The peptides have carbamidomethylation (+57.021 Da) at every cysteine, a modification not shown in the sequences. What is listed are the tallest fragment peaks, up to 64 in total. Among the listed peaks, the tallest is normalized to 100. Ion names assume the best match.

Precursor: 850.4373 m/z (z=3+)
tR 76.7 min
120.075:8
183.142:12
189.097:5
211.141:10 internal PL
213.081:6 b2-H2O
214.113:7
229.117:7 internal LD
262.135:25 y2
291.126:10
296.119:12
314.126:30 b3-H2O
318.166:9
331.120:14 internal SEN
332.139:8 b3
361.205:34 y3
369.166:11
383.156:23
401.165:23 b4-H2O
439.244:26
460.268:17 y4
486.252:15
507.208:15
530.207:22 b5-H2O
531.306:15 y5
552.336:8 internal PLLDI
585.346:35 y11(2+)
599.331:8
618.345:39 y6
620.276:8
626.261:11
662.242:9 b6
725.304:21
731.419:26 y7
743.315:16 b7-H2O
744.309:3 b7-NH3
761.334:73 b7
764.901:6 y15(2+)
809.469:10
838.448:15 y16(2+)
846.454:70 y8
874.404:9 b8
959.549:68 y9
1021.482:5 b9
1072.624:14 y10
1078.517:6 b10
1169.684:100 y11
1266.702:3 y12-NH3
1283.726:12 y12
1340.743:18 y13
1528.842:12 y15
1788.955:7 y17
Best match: (+42.01)-TSTSENVLFGMGNPLLDISAVVDK (prob. 99%)
Modifications: acetylation on the N-terminus | Chemical formula: C111H181N27O39S | Precursor error: +6.7 ppm | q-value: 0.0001 | Precursor neutral mass: 2548.290 Da | Residues the ladder does not order: T1-T3, S4-N6, D23-K24

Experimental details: Digestion enzyme: trypsin.